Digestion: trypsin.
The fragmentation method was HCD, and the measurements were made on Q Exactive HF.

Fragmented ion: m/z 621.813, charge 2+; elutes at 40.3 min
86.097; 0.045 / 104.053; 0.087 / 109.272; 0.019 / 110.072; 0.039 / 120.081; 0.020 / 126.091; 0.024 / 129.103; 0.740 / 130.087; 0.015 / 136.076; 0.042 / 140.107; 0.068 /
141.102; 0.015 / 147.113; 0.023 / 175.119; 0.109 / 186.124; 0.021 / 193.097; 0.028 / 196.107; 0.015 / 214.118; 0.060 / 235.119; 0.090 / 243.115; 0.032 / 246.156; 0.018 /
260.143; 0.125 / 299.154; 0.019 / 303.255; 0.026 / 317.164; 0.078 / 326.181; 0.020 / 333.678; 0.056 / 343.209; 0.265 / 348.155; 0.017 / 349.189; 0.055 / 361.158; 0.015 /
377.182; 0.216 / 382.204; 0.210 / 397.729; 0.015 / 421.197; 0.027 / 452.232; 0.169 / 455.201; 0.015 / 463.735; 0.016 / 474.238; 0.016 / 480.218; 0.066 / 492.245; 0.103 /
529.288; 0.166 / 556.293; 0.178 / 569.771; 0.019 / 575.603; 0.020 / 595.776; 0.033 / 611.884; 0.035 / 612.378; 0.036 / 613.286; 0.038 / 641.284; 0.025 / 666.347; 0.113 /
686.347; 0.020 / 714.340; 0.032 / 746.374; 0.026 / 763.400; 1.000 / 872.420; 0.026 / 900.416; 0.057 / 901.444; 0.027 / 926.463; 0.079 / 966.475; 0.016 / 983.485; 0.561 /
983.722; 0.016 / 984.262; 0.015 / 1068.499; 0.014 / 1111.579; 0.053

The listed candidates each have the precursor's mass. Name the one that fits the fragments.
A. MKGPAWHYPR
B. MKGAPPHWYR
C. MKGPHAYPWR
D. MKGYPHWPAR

D: MKGYPHWPAR.

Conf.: 0.99
Fragment annotation:
* 763.40 = y6+
* 983.49 = y8+
* 343.21 = y3+
* 382.20 = y6++
* 556.29 = y9++
* 529.29 = y4+
* 260.14 = b2+
* 666.35 = y5+
* 175.12 = y1+
* 492.25 = y8++
* 235.12 = PH internal
* 104.05 = imm. M
* 926.46 = y7+
* 317.16 = b3+
* 900.42 = b7+
* 333.68 = y5++
* 349.19 = KGY internal
* 1111.58 = y9+
* 136.08 = imm. Y
* 110.07 = imm. H
* 243.12 = b2-NH3+
* 714.34 = b6+
* 421.20 = PHW internal
* 746.37 = y6-NH3+
* 872.42 = a7+
* 186.12 = KG internal
* 326.18 = y3-NH3+
* 686.35 = a6+
* 299.15 = b3-H2O+
* 246.16 = y2+
* 463.74 = y7++
* 455.20 = GYPH internal
* 1068.50 = b9+